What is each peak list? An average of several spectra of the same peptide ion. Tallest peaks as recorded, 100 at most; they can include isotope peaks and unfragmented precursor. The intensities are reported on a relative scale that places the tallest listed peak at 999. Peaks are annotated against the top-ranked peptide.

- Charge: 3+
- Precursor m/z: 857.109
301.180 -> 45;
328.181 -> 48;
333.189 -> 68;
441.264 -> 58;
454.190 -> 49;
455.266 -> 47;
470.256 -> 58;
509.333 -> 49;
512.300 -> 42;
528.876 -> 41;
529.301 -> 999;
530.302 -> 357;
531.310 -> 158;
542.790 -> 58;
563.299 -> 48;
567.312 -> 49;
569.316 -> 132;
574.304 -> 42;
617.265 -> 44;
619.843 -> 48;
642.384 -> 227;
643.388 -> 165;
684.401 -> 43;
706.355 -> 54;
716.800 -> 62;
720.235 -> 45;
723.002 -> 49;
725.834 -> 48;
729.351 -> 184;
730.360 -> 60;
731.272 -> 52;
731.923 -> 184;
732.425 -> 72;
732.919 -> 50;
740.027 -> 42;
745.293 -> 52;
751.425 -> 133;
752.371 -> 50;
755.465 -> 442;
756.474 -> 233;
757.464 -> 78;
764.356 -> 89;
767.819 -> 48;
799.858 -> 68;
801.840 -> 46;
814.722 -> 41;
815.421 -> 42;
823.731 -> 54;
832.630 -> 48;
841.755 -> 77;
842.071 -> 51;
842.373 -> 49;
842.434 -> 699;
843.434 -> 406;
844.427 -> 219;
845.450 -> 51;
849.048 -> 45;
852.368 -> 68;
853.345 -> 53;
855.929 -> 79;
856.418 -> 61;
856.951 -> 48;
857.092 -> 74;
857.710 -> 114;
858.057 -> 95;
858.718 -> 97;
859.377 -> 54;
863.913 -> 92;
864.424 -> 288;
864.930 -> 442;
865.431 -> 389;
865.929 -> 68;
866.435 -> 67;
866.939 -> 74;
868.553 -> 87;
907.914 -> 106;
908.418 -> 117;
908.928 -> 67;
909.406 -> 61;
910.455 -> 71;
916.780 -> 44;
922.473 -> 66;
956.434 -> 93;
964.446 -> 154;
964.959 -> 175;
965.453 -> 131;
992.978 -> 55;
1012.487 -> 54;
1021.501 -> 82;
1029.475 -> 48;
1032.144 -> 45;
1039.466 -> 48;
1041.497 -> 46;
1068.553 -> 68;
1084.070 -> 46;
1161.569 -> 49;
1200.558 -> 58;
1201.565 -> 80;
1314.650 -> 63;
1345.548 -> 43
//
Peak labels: y3 at 333.189 | y5 at 529.301 | y6 at 642.384 | y7 at 755.465 | y8 at 868.553 | y16++ at 864.424 | b4 at 441.264 | b6 at 569.316 | b7 at 729.351 | b8 at 842.434 | y12-NH3++ at 619.843 | precursor+++ at 857.092 | int VVE at 328.181 | y5 M+1 at 530.302 | y5 M+2 at 531.310 | y6 M+1 at 643.388 | b7 M+1 at 730.360 | y7 M+1 at 756.474 | b8 M+1 at 843.434 | b8 M+2 at 844.427 | y16++ M+1 at 864.930 | y16++ M+2 at 865.431 | y16++ M+3 at 865.929
Peptide call: LVVEGAC(cam)IPQC(cam)SN(deam)GTNLLIPVTGR
Certainty: 75%
Also possible: LVVEGAC(cam)IPQ(deam)C(cam)SNGTNLLIPVTGR (prob. 5%); LVVEGAC(cam)IPQC(cam)SNGTN(deam)LLIPVTGR (prob. 5%)

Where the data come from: The sample derives from Zea mays. Ions fragmented via CID.